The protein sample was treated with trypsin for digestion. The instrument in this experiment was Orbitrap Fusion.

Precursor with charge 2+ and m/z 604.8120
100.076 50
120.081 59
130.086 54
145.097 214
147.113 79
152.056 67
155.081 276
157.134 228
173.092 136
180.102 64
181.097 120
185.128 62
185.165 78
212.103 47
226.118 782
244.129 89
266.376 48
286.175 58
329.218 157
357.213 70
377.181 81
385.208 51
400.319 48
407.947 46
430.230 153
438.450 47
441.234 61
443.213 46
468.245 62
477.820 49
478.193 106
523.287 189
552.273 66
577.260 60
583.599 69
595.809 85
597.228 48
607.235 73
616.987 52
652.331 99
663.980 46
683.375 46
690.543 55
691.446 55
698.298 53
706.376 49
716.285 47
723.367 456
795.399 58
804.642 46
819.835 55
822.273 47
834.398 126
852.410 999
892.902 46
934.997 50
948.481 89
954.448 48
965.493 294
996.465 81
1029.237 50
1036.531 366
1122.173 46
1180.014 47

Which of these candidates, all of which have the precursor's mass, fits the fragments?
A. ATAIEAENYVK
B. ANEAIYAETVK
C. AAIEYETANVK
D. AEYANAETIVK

Answer: A
b and y ions matched in the spectrum: 10 for A, 1 for B, 2 for C and 1 for D.

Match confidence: confident, 99%
Identified fragments: 130.086 y1-NH3, 145.097 a2, 147.113 y1, 155.081 b2-H2O, 157.134 int(AI-CO), 173.092 b2, 185.128 int(AI), 226.118 b3-H2O, 244.129 b3, 286.175 int(TAI), 329.218 a4, 357.213 b4, 377.181 int(NYV), 385.208 int(AIEA), 443.213 int(IEAE), 468.245 b5-H2O, 478.193 int(AENY), 523.287 y4, 595.809 parent-H2O(2+), 652.331 y5, 723.367 y6, 834.398 y7-H2O, 852.410 y7, 965.493 y8, 1036.531 y9